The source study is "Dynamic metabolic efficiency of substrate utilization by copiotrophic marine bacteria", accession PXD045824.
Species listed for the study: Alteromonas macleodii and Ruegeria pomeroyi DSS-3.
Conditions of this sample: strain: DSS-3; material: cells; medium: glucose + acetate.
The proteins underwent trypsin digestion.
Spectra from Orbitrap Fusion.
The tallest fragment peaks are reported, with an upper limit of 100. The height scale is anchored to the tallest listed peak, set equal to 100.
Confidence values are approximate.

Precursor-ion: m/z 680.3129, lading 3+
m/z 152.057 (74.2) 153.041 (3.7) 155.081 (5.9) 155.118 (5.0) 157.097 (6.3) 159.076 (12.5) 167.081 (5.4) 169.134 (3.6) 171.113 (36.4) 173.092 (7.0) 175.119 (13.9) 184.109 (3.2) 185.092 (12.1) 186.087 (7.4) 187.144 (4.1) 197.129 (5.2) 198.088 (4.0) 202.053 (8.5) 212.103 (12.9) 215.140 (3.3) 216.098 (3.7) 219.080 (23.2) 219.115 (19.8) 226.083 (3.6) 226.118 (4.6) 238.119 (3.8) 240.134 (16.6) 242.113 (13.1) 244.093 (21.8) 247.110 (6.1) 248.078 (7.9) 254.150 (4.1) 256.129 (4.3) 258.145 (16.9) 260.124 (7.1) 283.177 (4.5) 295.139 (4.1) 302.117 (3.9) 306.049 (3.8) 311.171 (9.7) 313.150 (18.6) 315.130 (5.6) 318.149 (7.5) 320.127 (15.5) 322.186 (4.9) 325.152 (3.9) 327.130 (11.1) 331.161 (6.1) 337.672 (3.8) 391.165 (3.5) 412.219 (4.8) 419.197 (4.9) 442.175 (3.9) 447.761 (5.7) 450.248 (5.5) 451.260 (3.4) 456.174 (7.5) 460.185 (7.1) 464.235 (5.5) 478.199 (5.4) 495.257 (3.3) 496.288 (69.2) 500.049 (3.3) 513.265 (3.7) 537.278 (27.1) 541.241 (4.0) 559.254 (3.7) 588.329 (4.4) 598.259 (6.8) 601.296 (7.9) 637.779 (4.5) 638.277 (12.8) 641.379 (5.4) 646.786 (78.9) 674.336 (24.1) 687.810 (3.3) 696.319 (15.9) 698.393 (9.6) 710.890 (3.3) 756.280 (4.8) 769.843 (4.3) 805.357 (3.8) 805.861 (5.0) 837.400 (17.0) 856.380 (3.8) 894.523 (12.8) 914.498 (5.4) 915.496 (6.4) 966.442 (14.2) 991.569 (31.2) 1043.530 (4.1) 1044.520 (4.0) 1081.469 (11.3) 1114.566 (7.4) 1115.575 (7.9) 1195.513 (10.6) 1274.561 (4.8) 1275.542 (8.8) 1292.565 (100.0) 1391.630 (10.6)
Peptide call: VASATAM(+15.99)VPNDEYHSQFR
Confidence in the match: 99%
Monoisotopic mass: 2037.9214 Da
Mass error: -2.2 ppm
Bonds covered: 15 of 17
Neutral mass: 2037.917 Da
Fragment matches:
- y10, 1292.565
- y10++, 646.786
- b2, 171.113
- y4, 537.278
- y5, 674.336
- int AM(+15.99), 219.080
- int M(+15.99)V-CO, 219.115
- y6, 837.400
- b3, 258.145
- b3-H2O, 240.134
- y11++, 696.319
- int TAM(+15.99), 320.127
- y7, 966.442
- y1, 175.119
- int SAT-H2O, 242.113
- int PN, 212.103
- y10-NH3++, 638.277
- int AS, 159.076
- y8, 1081.469
- int PND, 327.130
- y11, 1391.630
- y9, 1195.513
- b4-H2O, 311.171
- y10-NH3, 1275.542
- int PNDE, 456.174
- int AM(+15.99)V, 318.149
- int SAT, 260.124
- int AT, 173.092
- y9++, 598.259
- int M(+15.99)V, 247.110
- int ASAT, 331.161
- int AT-H2O, 155.081
- y3, 450.248
- int VP, 197.129
- y13++ M+1, 805.861
- y2, 322.186
- int TAM(+15.99)V, 419.197
- b5-H2O, 412.219
- y10-H2O, 1274.561
- y10-H2O++, 637.779
- y12++, 769.843
- y8++, 541.241
- int SQ-H2O, 198.088
- int TAM(+15.99)-H2O, 302.117
- y5++, 337.672
- y13++, 805.357
- int SQ, 216.098
- int VP-CO, 169.134
- int ATAM(+15.99), 391.165
- y11-NH3++, 687.810
- int PN-CO, 184.109